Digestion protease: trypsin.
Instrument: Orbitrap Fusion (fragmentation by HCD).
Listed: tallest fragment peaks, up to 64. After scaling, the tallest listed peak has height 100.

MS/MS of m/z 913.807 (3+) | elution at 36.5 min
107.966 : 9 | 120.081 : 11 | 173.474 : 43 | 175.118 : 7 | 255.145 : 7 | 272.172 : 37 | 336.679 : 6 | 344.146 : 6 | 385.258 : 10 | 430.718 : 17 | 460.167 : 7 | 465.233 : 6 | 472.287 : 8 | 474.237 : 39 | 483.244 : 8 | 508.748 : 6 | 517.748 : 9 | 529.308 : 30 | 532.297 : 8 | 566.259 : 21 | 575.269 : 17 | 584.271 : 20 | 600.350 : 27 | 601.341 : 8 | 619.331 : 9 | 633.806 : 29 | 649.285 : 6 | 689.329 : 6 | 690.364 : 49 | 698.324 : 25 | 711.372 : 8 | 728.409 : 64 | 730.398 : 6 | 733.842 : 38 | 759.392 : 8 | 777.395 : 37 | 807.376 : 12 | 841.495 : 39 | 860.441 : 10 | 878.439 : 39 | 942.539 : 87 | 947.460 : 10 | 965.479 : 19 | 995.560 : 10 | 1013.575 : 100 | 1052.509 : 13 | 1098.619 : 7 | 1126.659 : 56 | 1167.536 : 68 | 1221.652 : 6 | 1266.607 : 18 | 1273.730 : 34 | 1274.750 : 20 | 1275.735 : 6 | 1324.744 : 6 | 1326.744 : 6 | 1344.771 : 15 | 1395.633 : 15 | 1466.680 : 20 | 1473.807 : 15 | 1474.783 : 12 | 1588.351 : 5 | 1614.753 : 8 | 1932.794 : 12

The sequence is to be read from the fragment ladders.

Precursor: m/z 913.807; charge: 3+; neutral mass: 2738.399 Da.

y series, reading in from the C-terminus, initial value water plus a proton (19.018):
y1 175.118: +156.100 = R
y2 272.172: +97.054 = P
y3 385.258: +113.086 = L/I
y4 472.287: +87.029 = S
y5 529.308: +57.021 = G
y6 600.350: +71.042 = A
y7 728.409: +128.059 = Q
y8 841.495: +113.086 = L/I
y9 942.539: +101.044 = T
y10 1013.575: +71.036 = A
y11 1126.659: +113.084 = L/I
y12 1273.730: +147.071 = F
y13 1344.771: +71.041 = A
y14 1473.807: +129.036 = E
Gap from the last y ion to MH+: 1265.60 = an unassigned stretch

The b ladder begins at 1.007 (a proton) and is read from the N-terminus:
b 532.297: +531.290 = an unassigned stretch
b 619.331: +87.034 = S
b 690.364: +71.033 = A
b 777.395: +87.031 = S
b 878.439: +101.044 = T
b 965.479: +87.040 = S
b 1052.509: +87.030 = S
b 1167.536: +115.027 = D
b 1266.607: +99.071 = V
b 1395.633: +129.026 = E
b 1466.680: +71.047 = A

Combined: [531.290 Da]SASTSSDVEAFLATLQAGSLPR. These steps give only the mass of each gap. Leu and Ile weigh the same, so both are written L.

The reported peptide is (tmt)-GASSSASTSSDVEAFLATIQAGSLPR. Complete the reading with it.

531.290 = (tmt)-GASS (calculated 531.286)
Its calculated mass is 2738.393 Da, and the precursor gives 2738.399.

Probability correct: 99%
Peak labels: 175.118 -> y1; 272.172 -> y2; 385.258 -> y3; 472.287 -> y4; 529.308 -> y5; 600.350 -> y6; 728.409 -> y7; 841.495 -> y8; 942.539 -> y9; 1013.575 -> y10; 1126.659 -> y11; 1273.730 -> y12; 1344.771 -> y13; 1473.807 -> y14; 532.297 -> b4; 619.331 -> b5; 690.364 -> b6; 777.395 -> b7; 878.439 -> b8; 965.479 -> b9; 1052.509 -> b10; 1167.536 -> b11; 1266.607 -> b12; 1395.633 -> b13; 1466.680 -> b14; 255.145 -> y2-NH3; 711.372 -> y7-NH3; 995.560 -> y10-H2O; 1326.744 -> y13-H2O; 759.392 -> b7-H2O; 860.441 -> b8-H2O; 947.460 -> b9-H2O; 344.146 -> int. DVE; 120.081 -> immonium F